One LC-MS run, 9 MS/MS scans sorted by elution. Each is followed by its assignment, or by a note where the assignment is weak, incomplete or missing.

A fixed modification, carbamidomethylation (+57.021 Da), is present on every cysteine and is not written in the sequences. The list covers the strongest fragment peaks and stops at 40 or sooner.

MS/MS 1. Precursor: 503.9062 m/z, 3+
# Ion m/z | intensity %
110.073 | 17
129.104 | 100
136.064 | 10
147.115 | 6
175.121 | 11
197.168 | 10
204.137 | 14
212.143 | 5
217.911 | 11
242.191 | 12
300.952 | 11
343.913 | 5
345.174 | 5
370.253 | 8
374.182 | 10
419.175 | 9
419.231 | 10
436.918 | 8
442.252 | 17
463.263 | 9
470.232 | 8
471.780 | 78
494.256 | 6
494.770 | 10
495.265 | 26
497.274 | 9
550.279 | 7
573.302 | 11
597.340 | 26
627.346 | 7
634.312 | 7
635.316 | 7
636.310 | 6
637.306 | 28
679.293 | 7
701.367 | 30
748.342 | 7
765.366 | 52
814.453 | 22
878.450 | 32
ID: none found

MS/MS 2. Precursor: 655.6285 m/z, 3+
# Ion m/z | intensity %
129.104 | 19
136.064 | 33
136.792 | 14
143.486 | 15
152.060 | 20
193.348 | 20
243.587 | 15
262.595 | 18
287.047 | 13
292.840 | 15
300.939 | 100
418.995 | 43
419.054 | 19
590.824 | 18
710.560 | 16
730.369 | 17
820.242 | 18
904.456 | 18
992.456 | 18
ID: none found

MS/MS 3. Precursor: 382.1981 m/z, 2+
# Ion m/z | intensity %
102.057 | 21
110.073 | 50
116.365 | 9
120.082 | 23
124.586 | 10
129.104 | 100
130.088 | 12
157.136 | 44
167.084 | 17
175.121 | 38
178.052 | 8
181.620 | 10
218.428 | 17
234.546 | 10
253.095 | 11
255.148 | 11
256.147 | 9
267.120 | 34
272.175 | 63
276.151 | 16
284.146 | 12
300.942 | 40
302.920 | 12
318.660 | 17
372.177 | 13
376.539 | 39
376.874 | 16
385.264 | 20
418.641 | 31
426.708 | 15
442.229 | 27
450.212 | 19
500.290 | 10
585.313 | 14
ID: unidentified

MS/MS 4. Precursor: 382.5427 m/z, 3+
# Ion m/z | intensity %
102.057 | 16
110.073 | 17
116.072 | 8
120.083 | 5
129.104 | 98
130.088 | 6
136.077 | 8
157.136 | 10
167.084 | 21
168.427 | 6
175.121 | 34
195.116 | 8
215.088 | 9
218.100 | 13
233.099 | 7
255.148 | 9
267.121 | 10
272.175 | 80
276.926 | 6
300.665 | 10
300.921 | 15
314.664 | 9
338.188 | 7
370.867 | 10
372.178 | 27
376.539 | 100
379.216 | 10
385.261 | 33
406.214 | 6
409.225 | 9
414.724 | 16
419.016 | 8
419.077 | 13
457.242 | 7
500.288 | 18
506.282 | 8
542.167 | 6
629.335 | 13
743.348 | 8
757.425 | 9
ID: EMKKEDLPR
Match probability: 98%
Order taken from the database: E1-K3
Labelled peaks: a1 = 102.057, y1 = 175.121, a2 = 233.099, y2-NH3 = 255.148, y2 = 272.175, b5-H2O 2+ = 314.664, b6-H2O 2+ = 372.178, p-H2O 3+ = 376.539, y6 2+ = 379.216, y3 = 385.261, y4 = 500.288, y5 = 629.335, b6-H2O = 743.348, y6 = 757.425

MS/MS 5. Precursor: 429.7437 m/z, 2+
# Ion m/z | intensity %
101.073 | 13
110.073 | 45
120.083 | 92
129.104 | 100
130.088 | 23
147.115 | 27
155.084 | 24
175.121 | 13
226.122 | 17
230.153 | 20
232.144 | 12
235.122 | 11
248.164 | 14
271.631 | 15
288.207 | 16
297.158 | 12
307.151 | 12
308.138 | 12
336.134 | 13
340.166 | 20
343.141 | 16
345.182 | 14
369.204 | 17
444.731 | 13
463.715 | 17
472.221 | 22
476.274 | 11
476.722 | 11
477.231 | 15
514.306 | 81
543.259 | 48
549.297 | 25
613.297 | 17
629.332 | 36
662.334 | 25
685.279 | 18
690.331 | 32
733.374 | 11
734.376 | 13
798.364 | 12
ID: not identified

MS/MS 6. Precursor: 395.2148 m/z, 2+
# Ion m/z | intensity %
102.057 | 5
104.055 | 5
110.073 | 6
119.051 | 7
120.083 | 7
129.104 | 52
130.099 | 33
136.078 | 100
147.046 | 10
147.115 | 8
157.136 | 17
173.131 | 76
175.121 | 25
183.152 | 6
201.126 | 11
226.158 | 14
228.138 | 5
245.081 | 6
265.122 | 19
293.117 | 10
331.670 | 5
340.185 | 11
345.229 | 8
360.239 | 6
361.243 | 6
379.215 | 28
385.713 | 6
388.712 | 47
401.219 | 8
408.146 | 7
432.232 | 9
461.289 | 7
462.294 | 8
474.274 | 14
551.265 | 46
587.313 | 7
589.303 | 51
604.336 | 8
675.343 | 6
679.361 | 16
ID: SLDEAVR
Match probability: 60%
Labelled peaks: immonium E = 102.057, a2 = 173.131, y1 = 175.121, b2 = 201.126, y3 = 345.229, y4 = 474.274, y5 = 589.303
Probably co-isolated: YEDPKGDFGR (3+), giving b2 = 293.117, y3 = 379.215, b3 = 408.146, y5 = 551.265, y6 = 679.361

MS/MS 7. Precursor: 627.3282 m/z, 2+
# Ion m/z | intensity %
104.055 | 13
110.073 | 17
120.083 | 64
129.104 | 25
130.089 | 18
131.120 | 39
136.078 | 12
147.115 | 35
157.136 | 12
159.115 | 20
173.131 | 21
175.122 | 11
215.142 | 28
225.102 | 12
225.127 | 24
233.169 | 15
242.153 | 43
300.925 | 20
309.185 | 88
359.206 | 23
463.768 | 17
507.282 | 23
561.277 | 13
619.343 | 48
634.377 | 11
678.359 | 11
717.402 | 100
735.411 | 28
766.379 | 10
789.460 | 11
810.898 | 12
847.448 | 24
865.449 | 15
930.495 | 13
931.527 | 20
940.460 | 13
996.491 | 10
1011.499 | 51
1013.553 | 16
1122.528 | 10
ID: no confident match

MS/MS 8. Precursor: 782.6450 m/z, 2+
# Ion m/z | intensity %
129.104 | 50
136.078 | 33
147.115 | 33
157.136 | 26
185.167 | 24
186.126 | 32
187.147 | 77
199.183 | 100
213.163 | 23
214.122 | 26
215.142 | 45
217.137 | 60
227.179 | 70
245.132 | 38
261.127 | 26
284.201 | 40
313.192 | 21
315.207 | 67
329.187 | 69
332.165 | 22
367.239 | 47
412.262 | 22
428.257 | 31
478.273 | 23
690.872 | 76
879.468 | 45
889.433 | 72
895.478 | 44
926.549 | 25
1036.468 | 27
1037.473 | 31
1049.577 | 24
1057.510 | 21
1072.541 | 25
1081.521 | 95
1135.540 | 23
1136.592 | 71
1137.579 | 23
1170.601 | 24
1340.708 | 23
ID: not identified

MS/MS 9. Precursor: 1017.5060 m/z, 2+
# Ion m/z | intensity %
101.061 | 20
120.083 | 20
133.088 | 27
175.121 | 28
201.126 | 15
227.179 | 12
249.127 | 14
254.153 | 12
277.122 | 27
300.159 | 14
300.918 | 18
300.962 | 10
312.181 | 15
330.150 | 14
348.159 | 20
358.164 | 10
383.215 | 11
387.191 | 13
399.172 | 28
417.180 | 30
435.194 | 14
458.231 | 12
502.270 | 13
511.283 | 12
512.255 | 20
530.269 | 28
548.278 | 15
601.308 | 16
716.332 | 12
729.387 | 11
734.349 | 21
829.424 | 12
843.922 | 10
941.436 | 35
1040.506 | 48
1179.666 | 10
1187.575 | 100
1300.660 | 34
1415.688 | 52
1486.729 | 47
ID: no peptide assigned

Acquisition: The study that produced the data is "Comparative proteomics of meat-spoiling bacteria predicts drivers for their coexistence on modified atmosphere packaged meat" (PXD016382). Proteolysis was carried out with trypsin. Tandem mass spectra were obtained on Q Exactive HF-X by means of HCD fragmentation.